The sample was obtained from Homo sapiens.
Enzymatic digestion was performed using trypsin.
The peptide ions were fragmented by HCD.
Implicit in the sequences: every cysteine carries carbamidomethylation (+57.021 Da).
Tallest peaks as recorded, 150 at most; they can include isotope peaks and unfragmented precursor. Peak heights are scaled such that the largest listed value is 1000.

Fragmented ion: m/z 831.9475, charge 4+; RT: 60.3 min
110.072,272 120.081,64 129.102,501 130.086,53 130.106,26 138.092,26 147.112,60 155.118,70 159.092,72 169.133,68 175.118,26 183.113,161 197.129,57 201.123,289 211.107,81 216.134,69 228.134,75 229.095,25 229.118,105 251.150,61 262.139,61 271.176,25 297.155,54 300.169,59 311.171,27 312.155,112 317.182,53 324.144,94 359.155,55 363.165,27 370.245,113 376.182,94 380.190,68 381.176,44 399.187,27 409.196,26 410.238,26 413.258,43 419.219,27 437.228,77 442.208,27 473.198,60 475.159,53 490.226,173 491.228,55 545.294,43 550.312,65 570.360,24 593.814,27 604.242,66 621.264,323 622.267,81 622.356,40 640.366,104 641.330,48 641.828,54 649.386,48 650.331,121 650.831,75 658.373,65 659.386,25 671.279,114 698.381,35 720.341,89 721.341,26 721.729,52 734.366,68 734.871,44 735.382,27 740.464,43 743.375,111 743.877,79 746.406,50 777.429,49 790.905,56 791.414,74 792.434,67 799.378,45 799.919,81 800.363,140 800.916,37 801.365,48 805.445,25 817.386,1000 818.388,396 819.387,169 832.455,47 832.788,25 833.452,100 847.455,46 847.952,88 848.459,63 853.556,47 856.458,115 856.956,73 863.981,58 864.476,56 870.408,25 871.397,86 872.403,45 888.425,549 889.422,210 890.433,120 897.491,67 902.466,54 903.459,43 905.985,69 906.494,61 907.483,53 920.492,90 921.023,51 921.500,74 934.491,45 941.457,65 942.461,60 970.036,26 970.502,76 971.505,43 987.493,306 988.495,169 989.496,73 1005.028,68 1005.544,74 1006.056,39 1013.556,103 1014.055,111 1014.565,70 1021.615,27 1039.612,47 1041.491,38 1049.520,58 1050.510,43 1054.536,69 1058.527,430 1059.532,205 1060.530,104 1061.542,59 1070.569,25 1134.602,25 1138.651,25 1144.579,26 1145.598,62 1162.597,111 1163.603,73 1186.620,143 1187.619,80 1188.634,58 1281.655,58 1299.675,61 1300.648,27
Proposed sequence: EVTSKLFDEIHWIIVQSLKAVAPVMNNDK (confidence 99%)
Modifications: none; Theoretical neutral mass: 3323.7588 Da; Mass error: +0.6 ppm; Share of listed intensity explained: 82%; Cleavages seen: 22 of 28; Source protein: Polyglutamylase complex subunit TTLL1 (TTLL1, O95922); Residues: 276-304; Order taken from the database: E1-V2, T3-K5, D8-E9, Q16-L18
Assigned peaks: 110.072 Imm-H, 120.081 Imm-F, 129.102 y1-H2O, 130.086 y1-NH3, 130.106 y1-H2O isotope, 147.112 y1, 159.092 Imm-W, 169.133 int(PV-CO), 197.129 int(PV), 201.123 a2, 211.107 b2-H2O, 216.134 int(SK), 228.134 int(VQ), 229.095 int(NN), 229.118 b2, 251.150 int(IH), 262.139 y2, 300.169 int(WI), 312.155 b3-H2O, 317.182 int(TSK), 324.144 int(HW), 359.155 y3-NH3, 370.245 int(KAVA), 376.182 y3, 380.190 int(EIH), 399.187 b4-H2O, 409.196 y7 2+, 413.258 int(WII), 437.228 int(IHW), 473.198 y4-NH3, 475.159 int(MNND), 490.226 y4, 491.228 y4 isotope, 545.294 b5, 550.312 int(IHWI), 593.814 y11 2+, 604.242 y5-NH3, 621.264 y5, 622.267 y5 isotope, 640.366 b6-H2O, 641.330 b11-H2O 2+, 641.828 b11-H2O 2+ isotope, 650.331 b11 2+, 650.831 b11 2+ isotope, 658.373 b6, 671.279 int(PVMNND), 720.341 y6, 721.341 y6 isotope, 721.729 y19 3+, 734.366 b12-H2O 2+, 734.871 b12-H2O 2+ isotope, 743.375 b12 2+, 743.877 b12 2+ isotope, 790.905 b13-H2O 2+, 791.414 b13-H2O 2+ isotope, 799.378 y7-H2O, 799.919 b13 2+, 800.363 y7-NH3, 801.365 y7-NH3 isotope, 805.445 b7, 817.386 y7, 818.388 y7 isotope, 819.387 y7 2nd isotope, 847.455 b14-H2O 2+, 847.952 b14-NH3 2+, 848.459 b14-NH3 2+ isotope, 856.458 b14 2+, 856.956 b14 2+ isotope, 863.981 y16 2+, 864.476 y16 2+ isotope, 870.408 y8-H2O, 871.397 y8-NH3, 872.403 y8-NH3 isotope, 888.425 y8, 889.422 y8 isotope, 890.433 y8 2nd isotope, 902.466 b8-H2O, 905.985 b15 2+, 906.494 b15 2+ isotope, 987.493 y9, 988.495 y9 isotope, 989.496 y9 2nd isotope, 1005.028 b17-NH3 2+, 1013.556 y18 2+, 1014.055 y18 2+ isotope, 1014.565 y18 2+ 2nd isotope, 1041.491 y10-NH3, 1049.520 b9, 1058.527 y10, 1059.532 y10 isotope, 1060.530 y10 2nd isotope, 1061.542 y10 3rd isotope, 1134.602 a10, 1144.579 b10-H2O, 1162.597 b10, 1163.603 b10 isotope, 1186.620 y11, 1187.619 y11 isotope, 1281.655 b11-H2O